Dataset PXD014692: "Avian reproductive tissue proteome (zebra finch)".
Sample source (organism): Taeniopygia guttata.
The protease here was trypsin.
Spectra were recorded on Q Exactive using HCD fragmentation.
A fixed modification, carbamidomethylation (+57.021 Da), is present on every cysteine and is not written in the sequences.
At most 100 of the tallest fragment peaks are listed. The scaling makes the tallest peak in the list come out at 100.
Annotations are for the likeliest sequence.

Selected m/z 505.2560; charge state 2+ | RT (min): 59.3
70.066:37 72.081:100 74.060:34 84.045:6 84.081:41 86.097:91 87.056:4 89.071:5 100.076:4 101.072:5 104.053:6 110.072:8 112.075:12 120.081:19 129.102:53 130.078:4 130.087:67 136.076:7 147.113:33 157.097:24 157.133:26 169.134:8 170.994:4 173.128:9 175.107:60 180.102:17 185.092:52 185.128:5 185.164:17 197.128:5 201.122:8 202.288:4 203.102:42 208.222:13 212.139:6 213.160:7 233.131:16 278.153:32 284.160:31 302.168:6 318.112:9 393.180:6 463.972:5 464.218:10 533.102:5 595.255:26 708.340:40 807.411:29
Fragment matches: V immonium at 72.08, a1 at 74.06, K-NH3 immonium at 84.08, L/I immonium at 86.10, M immonium at 104.05, y1-H2O at 129.10, y1-NH3 at 130.09, y1 at 147.11, int. TV-CO at 173.13, a2 at 175.11, b2-H2O at 185.09, int. VL-CO at 185.16, int. TV at 201.12, b2 at 203.10, int. VL at 213.16, y2 at 278.15, b3-H2O at 284.16, b3 at 302.17, int. MAD at 318.11, y3 at 393.18, y4 at 464.22, y5 at 595.26, y6 at 708.34, y7 at 807.41
Best match: TTVLMADMK - almost certain
Chemical formula: C42H76N10O14S2; Precursor error: -0.9 ppm; Protein match: 2-iminobutanoate/2-iminopropanoate deaminase (RIDA, A0A674GFP9); Protein positions: 129-137; Organism: Taeniopygia guttata; Precursor neutral mass: 1008.497 Da; Residues whose order the peaks leave open: none